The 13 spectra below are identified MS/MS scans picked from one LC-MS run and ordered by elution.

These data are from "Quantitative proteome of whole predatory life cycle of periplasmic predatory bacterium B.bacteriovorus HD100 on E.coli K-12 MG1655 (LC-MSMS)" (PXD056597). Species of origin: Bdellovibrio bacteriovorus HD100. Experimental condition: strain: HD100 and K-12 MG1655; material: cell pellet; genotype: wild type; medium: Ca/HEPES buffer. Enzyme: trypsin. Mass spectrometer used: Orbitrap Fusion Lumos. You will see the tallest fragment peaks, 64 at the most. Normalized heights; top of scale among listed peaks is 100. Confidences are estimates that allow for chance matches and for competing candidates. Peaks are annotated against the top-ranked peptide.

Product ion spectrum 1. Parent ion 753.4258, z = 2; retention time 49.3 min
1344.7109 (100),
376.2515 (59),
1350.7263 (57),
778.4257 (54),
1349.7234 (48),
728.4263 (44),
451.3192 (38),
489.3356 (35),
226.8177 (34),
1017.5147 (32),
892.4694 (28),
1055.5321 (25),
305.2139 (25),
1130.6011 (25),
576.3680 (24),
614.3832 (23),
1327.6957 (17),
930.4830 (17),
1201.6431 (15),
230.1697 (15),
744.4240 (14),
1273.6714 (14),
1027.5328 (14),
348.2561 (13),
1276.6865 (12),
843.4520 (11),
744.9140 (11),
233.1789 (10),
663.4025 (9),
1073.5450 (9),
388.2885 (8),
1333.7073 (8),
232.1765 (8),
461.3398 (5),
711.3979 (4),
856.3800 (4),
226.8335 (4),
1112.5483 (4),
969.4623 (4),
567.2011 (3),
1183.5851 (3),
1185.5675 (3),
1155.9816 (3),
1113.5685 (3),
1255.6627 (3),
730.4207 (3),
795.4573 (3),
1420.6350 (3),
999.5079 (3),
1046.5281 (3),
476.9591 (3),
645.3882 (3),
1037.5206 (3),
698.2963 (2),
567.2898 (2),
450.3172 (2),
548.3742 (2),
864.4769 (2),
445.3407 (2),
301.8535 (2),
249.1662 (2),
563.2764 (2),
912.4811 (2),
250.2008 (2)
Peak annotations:
y1: 451.3192
y2: 614.3832
y3: 728.4263
y4: 843.4520
y5: 930.4830
y6: 1017.5147
y7: 1130.6011
b1: 376.2515
b2: 489.3356
b3: 576.3680
b4: 663.4025
b5: 778.4257
b6: 892.4694
b7: 1055.5321
y3-17: 711.3979
y5-18: 912.4811
y6-18: 999.5079
y7-17: 1113.5685
b4-18: 645.3882
b7-18: 1037.5206
a1: 348.2561
a2: 461.3398
a3: 548.3742
a6: 864.4769
a7: 1027.5328
prec-18(2+): 744.4240
prec-17(2+): 744.9140
cleaved tag: 305.2139
Assignment: [+304.2071]-ALSSDNYK[+304.2071]
Assignment confidence: 0.99
Mods: a TMTpro tag on the N-terminus and a TMTpro tag on K8
Formula: C54[13C]14H110N12[15N]4O21
Backbone bonds with an ion: 7 of 7
Protein match: Aminoglycoside phosphotransferase domain-containing protein (Bd0154, Q6MRD4)
Position in protein: 22-29
Species: Bdellovibrio bacteriovorus
Observed mass: 1504.837 Da

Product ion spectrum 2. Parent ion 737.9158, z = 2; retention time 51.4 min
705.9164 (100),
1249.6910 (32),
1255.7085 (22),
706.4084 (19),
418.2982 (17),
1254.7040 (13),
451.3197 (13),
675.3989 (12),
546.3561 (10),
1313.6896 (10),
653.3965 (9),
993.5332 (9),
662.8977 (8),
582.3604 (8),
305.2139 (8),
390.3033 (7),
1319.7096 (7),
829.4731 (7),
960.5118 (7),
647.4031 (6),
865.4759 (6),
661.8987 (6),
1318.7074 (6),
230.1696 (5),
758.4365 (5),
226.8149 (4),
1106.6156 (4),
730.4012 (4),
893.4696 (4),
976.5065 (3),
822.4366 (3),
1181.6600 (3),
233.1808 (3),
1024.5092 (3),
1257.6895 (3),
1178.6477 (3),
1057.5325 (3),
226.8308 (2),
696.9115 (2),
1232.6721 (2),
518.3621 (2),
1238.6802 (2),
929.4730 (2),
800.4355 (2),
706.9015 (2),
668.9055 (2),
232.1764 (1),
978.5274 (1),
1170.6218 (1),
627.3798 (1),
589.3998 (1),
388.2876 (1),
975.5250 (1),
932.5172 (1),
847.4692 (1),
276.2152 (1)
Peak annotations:
y1: 451.3197
y2: 582.3604
y3: 653.3965
y4: 800.4355
y5: 929.4730
y6: 1057.5325
b1: 418.2982
b2: 546.3561
b3: 675.3989
b4: 822.4366
b5: 893.4696
b6: 1024.5092
y6-64: 993.5332
b4-64: 758.4365
b5-64: 829.4731
b6-64: 960.5118
a1: 390.3033
a2: 518.3621
a3: 647.4031
a5: 865.4759
prec-64(2+): 705.9164
cleaved tag: 305.2139
Assignment: [+304.2071]-LQEM[+15.9949]AMK[+304.2071]
Assignment confidence: 0.99
Mods: a TMTpro tag on the N-terminus, oxidation on M4 and a TMTpro tag on K7
Formula: C51[13C]14H113N11[15N]4O18S2
Backbone bonds with an ion: 6 of 6
Protein match: Peptidyl-prolyl cis-trans isomerase (fkpA, Q6MK44)
Position in protein: 83-89
Species: Bdellovibrio bacteriovorus
Observed mass: 1473.817 Da

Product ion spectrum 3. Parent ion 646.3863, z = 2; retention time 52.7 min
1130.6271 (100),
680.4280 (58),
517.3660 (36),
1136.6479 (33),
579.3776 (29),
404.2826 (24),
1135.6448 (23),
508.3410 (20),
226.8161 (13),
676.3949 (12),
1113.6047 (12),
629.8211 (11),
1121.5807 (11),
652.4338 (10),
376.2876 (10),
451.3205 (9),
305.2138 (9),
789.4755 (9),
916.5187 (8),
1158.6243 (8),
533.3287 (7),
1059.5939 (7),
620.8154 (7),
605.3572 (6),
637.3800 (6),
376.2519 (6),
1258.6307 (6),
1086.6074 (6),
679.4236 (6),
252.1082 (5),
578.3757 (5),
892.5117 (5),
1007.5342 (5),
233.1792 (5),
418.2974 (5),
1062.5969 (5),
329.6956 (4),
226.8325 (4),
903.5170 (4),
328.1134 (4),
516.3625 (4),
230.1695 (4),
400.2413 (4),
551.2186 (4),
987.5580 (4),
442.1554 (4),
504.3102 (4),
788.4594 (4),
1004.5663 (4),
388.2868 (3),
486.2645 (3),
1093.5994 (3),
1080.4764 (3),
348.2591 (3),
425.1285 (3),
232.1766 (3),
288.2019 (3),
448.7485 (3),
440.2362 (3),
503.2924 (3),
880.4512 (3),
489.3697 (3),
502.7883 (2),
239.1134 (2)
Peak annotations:
y2: 288.2019
y4: 503.2924
y7: 788.4594
y8: 916.5187
b1: 376.2519
b2: 504.3102
b3: 605.3572
b4: 676.3949
b5: 789.4755
b6: 903.5170
b7: 1004.5663
y4-17: 486.2645
a1: 348.2591
prec-18(2+): 637.3800
cleaved tag: 305.2138
Assignment: [+304.2071]-AQTALNTLR
Assignment confidence: 0.90
Mods: a TMTpro tag on the N-terminus
Formula: C49[13C]7H99N15[15N]2O17
Backbone bonds with an ion: 7 of 8
Protein match: Outer membrane protein (Bd1408, Q6MN54)
Position in protein: 403-411
Species: Bdellovibrio bacteriovorus
Observed mass: 1290.758 Da

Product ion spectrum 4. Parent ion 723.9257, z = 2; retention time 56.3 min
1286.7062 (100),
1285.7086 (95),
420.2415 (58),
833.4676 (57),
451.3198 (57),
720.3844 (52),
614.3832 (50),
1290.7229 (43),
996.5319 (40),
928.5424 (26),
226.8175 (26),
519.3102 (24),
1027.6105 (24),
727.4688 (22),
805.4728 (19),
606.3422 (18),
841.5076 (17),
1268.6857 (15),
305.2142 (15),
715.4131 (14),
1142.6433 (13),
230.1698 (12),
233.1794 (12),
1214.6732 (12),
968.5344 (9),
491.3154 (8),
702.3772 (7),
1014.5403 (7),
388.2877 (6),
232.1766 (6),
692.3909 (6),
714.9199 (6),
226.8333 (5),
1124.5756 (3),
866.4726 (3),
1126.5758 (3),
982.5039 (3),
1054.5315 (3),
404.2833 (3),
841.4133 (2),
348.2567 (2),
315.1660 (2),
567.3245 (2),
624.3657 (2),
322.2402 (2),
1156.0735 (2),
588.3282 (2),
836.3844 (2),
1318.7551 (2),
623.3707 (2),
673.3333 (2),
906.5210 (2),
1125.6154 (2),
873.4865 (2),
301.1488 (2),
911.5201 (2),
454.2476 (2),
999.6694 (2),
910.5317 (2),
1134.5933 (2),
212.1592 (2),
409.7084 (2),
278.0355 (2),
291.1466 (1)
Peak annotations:
y1: 451.3198
y2: 614.3832
y3: 727.4688
y4: 841.5076
y5: 928.5424
y6: 1027.6105
b1: 420.2415
b2: 519.3102
b3: 606.3422
b4: 720.3844
b5: 833.4676
b6: 996.5319
y5-18: 910.5317
y5-17: 911.5201
b3-18: 588.3282
b4-18: 702.3772
a2: 491.3154
a4: 692.3909
a5: 805.4728
a6: 968.5344
prec-18(2+): 714.9199
prec-17(2+): 715.4131
int VSN: 301.1488
int SNL: 315.1660
cleaved tag: 305.2142
Assignment: [+304.2071]-DVSNLYK[+304.2071]
Assignment confidence: 0.99
Mods: a TMTpro tag on the N-terminus and a TMTpro tag on K7
Formula: C53[13C]14H109N11[15N]4O19
Backbone bonds with an ion: 6 of 6
Protein match: Uncharacterized protein (Bd2726, Q6MJP4)
Position in protein: 867-873
Species: Bdellovibrio bacteriovorus
Observed mass: 1445.837 Da

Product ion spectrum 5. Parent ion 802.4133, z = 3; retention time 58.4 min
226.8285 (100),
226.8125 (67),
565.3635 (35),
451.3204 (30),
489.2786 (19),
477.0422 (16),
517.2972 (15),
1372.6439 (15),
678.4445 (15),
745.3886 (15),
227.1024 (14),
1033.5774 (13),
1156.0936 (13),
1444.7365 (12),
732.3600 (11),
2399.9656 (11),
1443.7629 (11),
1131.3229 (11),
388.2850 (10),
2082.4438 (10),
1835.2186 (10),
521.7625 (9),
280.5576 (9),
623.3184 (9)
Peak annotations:
y1: 451.3204
y2: 565.3635
y3: 678.4445
y6: 1033.5774
y6(2+): 517.2972
b3: 623.3184
b10: 1372.6439
Assignment: [+304.2071]-M[+15.9949]NGFSVNSTNPEEINK[+304.2071]
Assignment confidence: 0.90
Mods: a TMTpro tag on the N-terminus, oxidation on M1 and a TMTpro tag on K16
Formula: C90[13C]14H167N23[15N]4O35S
Backbone bonds with an ion: 5 of 15
Protein match: PotD protein (potD, Q6MN45)
Position in protein: 176-191
Species: Bdellovibrio bacteriovorus
Observed mass: 2404.218 Da

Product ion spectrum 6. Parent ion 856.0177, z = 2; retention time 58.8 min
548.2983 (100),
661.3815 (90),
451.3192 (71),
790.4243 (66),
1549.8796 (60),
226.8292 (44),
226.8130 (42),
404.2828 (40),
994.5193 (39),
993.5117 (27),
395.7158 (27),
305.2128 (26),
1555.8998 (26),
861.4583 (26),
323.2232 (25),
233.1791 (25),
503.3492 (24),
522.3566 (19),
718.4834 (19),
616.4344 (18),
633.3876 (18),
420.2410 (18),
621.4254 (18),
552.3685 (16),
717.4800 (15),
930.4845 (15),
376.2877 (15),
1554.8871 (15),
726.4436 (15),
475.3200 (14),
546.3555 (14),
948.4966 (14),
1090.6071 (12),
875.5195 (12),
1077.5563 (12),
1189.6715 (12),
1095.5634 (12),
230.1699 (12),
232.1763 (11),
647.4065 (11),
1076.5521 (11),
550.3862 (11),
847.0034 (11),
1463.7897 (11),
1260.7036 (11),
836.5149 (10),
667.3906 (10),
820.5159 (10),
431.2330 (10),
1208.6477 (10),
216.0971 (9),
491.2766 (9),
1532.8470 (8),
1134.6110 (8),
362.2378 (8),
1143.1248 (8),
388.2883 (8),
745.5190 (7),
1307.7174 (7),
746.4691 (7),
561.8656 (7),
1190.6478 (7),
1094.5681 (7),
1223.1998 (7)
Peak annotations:
y1: 451.3192
y2: 522.3566
y3: 621.4254
y5: 836.5149
b1: 362.2378
b2: 475.3200
b3: 546.3555
b4: 647.4065
b5: 746.4691
b6: 875.5195
b8: 1090.6071
b9: 1189.6715
b10: 1260.7036
prec-18(2+): 847.0034
cleaved tag: 305.2128
Assignment: [+304.2071]-GIATVETNVAK[+304.2071]
Assignment confidence: 0.99
Mods: a TMTpro tag on the N-terminus and a TMTpro tag on K11
Formula: C63[13C]14H133N15[15N]4O23
Backbone bonds with an ion: 9 of 10
Protein match: MaoC family protein (maoC, Q6MPS9)
Position in protein: 106-116
Species: Bdellovibrio bacteriovorus
Observed mass: 1710.021 Da
Apparently also in the isolation window: [+304.2071]-VVLTPNDDTK[+304.2071] (2+, m/z 855.50): b2 503.3492, y2 552.3685, b3 616.4344, y3 667.3906, b4 717.4800, y6 993.5117, y7 1094.5681

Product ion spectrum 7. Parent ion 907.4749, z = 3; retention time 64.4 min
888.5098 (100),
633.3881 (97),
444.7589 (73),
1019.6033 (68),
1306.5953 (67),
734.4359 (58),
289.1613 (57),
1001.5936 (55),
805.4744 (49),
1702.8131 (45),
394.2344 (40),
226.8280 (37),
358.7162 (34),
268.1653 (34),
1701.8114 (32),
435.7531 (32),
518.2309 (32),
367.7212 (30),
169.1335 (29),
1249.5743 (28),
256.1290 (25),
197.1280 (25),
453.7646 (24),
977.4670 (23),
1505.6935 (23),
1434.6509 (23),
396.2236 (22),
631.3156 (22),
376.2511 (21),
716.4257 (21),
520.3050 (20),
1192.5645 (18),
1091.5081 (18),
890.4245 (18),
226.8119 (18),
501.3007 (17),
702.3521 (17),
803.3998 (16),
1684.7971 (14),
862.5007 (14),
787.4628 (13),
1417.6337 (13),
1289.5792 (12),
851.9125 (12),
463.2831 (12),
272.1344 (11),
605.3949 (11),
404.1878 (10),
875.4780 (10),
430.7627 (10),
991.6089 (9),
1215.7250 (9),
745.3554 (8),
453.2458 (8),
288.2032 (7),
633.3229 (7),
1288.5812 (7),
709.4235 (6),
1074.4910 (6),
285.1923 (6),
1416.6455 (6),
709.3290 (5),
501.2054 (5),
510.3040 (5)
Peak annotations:
y2: 289.1613
y3: 404.1878
y4: 518.2309
y5: 631.3156
y6: 702.3521
y7: 803.3998
y8: 890.4245
y9: 977.4670
y10: 1091.5081
y11: 1192.5645
y12: 1249.5743
y13: 1306.5953
y14: 1434.6509
y15: 1505.6935
y17: 1701.8114
b1: 376.2511
b2: 463.2831
b3: 520.3050
b4: 633.3881
b5: 734.4359
b6: 805.4744
b8: 1019.6033
b10: 1215.7250
y2-17: 272.1344
y4-17: 501.2054
y13-18: 1288.5812
y13-17: 1289.5792
y14-18: 1416.6455
y14-17: 1417.6337
y17-17: 1684.7971
b5-18: 716.4257
b6-18: 787.4628
b7-18: 888.5098
b8-18: 1001.5936
a4: 605.3949
a8: 991.6089
int PV-28: 169.1335
int PV: 197.1280
int PVA: 268.1653
int PVAQ: 396.2236
int PVAQG: 453.2458
y17+i: 1702.8131
Assignment: [+304.2071]-ASGLTATLPVAQGGTNSSTALNDNR
Assignment confidence: 0.99
Mods: a TMTpro tag on the N-terminus
Formula: C106[13C]7H191N33[15N]2O42
Backbone bonds with an ion: 21 of 24
Protein match: Cell wall surface anchor family protein (Bd0704, Q6MPY4)
Position in protein: 400-424
Species: Bdellovibrio bacteriovorus
Observed mass: 2719.403 Da

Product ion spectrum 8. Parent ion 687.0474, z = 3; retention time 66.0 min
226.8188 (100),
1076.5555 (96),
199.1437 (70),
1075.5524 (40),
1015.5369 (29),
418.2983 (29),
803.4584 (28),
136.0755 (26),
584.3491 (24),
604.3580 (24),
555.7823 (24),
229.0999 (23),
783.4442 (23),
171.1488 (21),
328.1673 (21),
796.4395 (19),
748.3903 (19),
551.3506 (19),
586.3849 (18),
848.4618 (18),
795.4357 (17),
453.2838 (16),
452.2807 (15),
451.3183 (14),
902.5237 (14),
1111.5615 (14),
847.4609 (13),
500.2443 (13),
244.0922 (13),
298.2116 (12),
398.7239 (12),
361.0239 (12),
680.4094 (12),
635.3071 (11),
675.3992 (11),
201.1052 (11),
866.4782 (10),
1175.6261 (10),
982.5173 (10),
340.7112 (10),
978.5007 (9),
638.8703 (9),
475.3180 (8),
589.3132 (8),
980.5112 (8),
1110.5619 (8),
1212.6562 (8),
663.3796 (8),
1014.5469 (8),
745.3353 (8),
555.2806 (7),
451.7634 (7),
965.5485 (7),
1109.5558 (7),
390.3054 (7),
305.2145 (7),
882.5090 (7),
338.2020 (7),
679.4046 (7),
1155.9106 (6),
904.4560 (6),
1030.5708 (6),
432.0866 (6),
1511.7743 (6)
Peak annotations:
y6: 584.3491
y8: 783.4442
y9: 882.5090
b2: 475.3180
b3: 604.3580
b4: 675.3992
b5: 803.4584
b6: 902.5237
b7: 1030.5708
y10-64: 965.5485
cleaved tag: 305.2145
Assignment: [+304.2071]-GLEAQVQM[+15.9949]VAQPGAALR
Assignment confidence: 0.90
Mods: a TMTpro tag on the N-terminus and oxidation on M8
Formula: C82[13C]7H152N24[15N]2O27S
Backbone bonds with an ion: 9 of 16
Protein match: DUF4097 domain-containing protein (Bd2093, Q6MLC0)
Position in protein: 42-58
Species: Bdellovibrio bacteriovorus
Observed mass: 2058.120 Da

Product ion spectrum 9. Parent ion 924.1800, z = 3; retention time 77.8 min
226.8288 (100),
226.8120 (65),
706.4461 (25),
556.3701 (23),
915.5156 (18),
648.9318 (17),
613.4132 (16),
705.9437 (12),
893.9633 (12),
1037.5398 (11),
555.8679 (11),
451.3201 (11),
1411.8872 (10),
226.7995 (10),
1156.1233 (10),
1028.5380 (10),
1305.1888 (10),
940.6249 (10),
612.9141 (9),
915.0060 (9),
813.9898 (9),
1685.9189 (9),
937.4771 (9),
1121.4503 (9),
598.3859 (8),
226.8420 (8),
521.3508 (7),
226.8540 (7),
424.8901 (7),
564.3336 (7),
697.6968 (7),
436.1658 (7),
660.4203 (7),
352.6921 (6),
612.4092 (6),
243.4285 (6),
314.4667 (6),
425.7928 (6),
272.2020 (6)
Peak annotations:
y1: 451.3201
y2: 598.3859
b3: 660.4203
b12(2+): 893.9633
b13(2+): 937.4771
b15(2+): 1037.5398
b15-18(2+): 1028.5380
Assignment: [+304.2071]-ELIPHRDDTYLESVTVFK[+304.2071]
Assignment confidence: 0.90
Mods: a TMTpro tag on the N-terminus and a TMTpro tag on K18
Formula: C114[13C]14H202N26[15N]4O37
Backbone bonds with an ion: 6 of 17
Protein match: PtrB protein (ptrB, Q6MII2)
Position in protein: 325-342
Species: Bdellovibrio bacteriovorus
Observed mass: 2769.518 Da

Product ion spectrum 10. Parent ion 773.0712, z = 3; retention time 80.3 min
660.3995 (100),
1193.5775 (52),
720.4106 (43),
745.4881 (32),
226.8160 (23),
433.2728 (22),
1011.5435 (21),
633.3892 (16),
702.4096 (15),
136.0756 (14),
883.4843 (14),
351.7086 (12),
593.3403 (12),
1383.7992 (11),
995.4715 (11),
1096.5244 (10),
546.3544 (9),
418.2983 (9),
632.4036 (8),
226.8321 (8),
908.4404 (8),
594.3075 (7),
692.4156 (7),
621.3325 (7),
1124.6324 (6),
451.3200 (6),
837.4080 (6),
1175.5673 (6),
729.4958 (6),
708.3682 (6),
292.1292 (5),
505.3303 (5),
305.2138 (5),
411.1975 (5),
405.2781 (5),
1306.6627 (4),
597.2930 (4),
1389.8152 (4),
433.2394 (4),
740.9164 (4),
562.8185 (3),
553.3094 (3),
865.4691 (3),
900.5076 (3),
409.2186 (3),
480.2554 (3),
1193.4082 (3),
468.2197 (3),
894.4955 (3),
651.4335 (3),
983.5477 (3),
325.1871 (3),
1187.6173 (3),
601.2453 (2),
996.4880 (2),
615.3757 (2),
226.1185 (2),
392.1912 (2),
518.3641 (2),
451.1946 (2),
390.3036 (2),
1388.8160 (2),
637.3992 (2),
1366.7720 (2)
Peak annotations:
y3: 409.2186
y4: 480.2554
y5: 593.3403
y6: 708.3682
y7: 837.4080
y8: 908.4404
y9: 995.4715
y10: 1096.5244
y11: 1193.5775
y11(2+): 597.2930
y12: 1306.6627
b1: 418.2983
b2: 505.3303
b3: 633.3892
b5: 883.4843
b6: 1011.5435
b7: 1124.6324
y3-17: 392.1912
y11-18: 1175.5673
b3-18: 615.3757
b4-18: 702.4096
b5-18: 865.4691
a1: 390.3036
a6: 983.5477
int YQ: 292.1292
int PTSAED: 601.2453
imm Y: 136.0756
cleaved tag: 305.2138
Assignment: [+304.2071]-LSQSYQLPTSAEDLASFR
Assignment confidence: 0.99
Mods: a TMTpro tag on the N-terminus
Formula: C96[13C]7H162N24[15N]2O34
Backbone bonds with an ion: 14 of 17
Protein match: Uncharacterized protein (Bd3239, Q6MIC5)
Position in protein: 66-83
Species: Bdellovibrio bacteriovorus
Observed mass: 2316.192 Da

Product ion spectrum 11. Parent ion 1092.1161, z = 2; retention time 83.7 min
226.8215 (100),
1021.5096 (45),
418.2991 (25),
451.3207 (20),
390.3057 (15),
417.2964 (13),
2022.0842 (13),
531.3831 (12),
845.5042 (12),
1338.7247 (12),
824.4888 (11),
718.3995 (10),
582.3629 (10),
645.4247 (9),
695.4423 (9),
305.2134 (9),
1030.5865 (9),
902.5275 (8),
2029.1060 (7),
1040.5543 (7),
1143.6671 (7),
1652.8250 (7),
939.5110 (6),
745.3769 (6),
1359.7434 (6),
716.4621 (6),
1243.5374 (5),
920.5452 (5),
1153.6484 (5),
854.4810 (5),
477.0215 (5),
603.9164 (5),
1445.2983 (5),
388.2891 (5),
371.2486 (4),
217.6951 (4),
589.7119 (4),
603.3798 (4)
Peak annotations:
y1: 451.3207
y2: 582.3629
y3: 695.4423
y4: 824.4888
y5: 939.5110
y6: 1040.5543
y7: 1153.6484
y9: 1338.7247
b1: 418.2991
b2: 531.3831
b3: 645.4247
b4: 716.4621
b5: 845.5042
b6: 902.5275
b7: 1030.5865
b8: 1143.6671
b10: 1359.7434
a1: 390.3057
cleaved tag: 305.2134
Assignment: [+304.2071]-IINAEGQLTDELMK[+304.2071]
Assignment confidence: 0.99
Mods: a TMTpro tag on the N-terminus and a TMTpro tag on K14
Formula: C83[13C]14H165N19[15N]4O30S
Backbone bonds with an ion: 13 of 13
Protein match: Putative flavoprotein (Bd1997, Q6MLL1)
Position in protein: 146-159
Species: Bdellovibrio bacteriovorus
Observed mass: 2182.218 Da

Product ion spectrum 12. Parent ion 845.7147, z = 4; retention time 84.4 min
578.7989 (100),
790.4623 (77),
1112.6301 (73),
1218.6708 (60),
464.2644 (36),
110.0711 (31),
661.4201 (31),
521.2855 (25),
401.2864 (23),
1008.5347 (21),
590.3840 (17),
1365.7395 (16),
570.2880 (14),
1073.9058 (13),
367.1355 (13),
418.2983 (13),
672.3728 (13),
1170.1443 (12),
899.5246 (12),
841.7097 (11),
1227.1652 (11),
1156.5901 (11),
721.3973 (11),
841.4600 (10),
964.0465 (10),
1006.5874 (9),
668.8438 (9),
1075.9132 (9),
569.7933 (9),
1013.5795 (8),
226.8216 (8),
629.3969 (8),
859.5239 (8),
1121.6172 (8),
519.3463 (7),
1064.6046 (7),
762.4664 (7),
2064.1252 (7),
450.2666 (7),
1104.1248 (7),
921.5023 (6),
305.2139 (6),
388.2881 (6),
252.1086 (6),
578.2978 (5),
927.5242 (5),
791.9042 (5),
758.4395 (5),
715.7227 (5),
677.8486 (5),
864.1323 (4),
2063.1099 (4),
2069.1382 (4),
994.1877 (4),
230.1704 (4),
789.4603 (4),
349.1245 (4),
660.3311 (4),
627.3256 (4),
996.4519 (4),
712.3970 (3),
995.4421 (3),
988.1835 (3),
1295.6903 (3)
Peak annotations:
y3: 401.2864
y5: 629.3969
y6: 758.4395
y7: 921.5023
y8: 1008.5347
y9: 1121.6172
y10: 1218.6708
y11: 1365.7395
y12(2+): 899.5246
y13(2+): 964.0465
y14(2+): 1013.5795
y16(2+): 1112.6301
y17(2+): 1170.1443
y18(2+): 1227.1652
y19(2+): 1295.6903
y19(3+): 864.1323
y23(3+): 988.1835
b1: 418.2983
b2: 519.3463
b3: 590.3840
b4: 661.4201
b5: 790.4623
b6: 927.5242
b6(2+): 464.2644
b7(2+): 521.2855
b8: 1156.5901
b8(2+): 578.7989
b9(2+): 627.3256
b10(2+): 677.8486
b12(2+): 791.9042
b13(3+): 672.3728
b14(3+): 721.3973
y16-17(2+): 1104.1248
b8-18(2+): 569.7933
b8-17(2+): 570.2880
b10-18(2+): 668.8438
a5: 762.4664
prec-17(4+): 841.4600
int HN: 252.1086
int HND: 367.1355
int PTVEK[+304.2071]: 859.5239
int PTVEK[+304.2071]F: 1006.5874
imm H: 110.0711
cleaved tag: 305.2139
prec-17(4+)+i: 841.7097
Assignment: [+304.2071]-ITAAEHNDPTVEK[+304.2071]FPISYEIDILR
Assignment confidence: 0.99
Mods: a TMTpro tag on the N-terminus and a TMTpro tag on K13
Formula: C141[13C]14H245N33[15N]4O46
Backbone bonds with an ion: 20 of 23
Protein match: NADH-quinone oxidoreductase subunit I (nuoI, Q6MIR9)
Position in protein: 88-111
Species: Bdellovibrio bacteriovorus
Observed mass: 3378.830 Da

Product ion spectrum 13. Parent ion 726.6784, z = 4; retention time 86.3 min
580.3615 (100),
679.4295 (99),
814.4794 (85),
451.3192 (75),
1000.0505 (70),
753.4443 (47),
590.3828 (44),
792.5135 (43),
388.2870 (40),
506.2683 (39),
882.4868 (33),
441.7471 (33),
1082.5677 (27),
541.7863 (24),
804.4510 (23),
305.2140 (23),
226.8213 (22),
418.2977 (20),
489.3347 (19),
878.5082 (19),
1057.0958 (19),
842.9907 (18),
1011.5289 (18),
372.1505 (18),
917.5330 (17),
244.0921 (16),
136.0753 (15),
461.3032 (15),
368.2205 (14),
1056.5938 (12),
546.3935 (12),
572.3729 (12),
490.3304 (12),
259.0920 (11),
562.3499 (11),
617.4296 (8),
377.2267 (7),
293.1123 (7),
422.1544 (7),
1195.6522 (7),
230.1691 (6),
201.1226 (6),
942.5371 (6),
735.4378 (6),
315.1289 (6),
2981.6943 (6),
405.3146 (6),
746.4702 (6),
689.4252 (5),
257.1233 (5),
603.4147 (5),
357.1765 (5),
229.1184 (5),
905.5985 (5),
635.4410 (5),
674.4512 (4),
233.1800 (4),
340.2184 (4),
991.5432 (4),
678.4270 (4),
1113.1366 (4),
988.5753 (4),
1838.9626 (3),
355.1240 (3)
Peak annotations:
y1: 451.3192
y2: 580.3615
y3: 679.4295
y3(2+): 340.2184
y4: 792.5135
y5: 905.5985
b1: 418.2977
b2: 489.3347
b3: 590.3828
b4: 753.4443
b5: 882.4868
b6: 1011.5289
b7: 1082.5677
b8: 1195.6522
b9(2+): 814.4794
b10(2+): 842.9907
b11(2+): 878.5082
b12(2+): 942.5371
b13(2+): 1000.0505
b14(2+): 1056.5938
b15(2+): 1113.1366
y2-18: 562.3499
b3-18: 572.3729
b4-18: 735.4378
b13-17(2+): 991.5432
int DI-28: 201.1226
int DI: 229.1184
int QD: 244.0921
int GAQ: 257.1233
int EE: 259.0920
int YE: 293.1123
int AQD: 315.1289
int QDI: 357.1765
int GAQD: 372.1505
int YEE: 422.1544
int K[+304.2071]G: 490.3304
int LK[+304.2071]: 546.3935
int LK[+304.2071]G: 603.4147
int ALK[+304.2071]: 617.4296
int ALK[+304.2071]G: 674.4512
int K[+304.2071]GAQ: 689.4252
int EALK[+304.2071]: 746.4702
imm Y: 136.0753
cleaved tag: 305.2140
b14(2+)+i: 1057.0958
Assignment: [+304.2071]-IATYEEALK[+304.2071]GAQDIIVEK[+304.2071]
Assignment confidence: 0.99
Mods: a TMTpro tag on the N-terminus, a TMTpro tag on K9 and a TMTpro tag on K18
Formula: C113[13C]21H222N24[15N]6O39
Backbone bonds with an ion: 17 of 17
Protein match: S1 motif domain-containing protein (Bd0954, Q6MPA5)
Position in protein: 158-175
Species: Bdellovibrio bacteriovorus
Observed mass: 2902.684 Da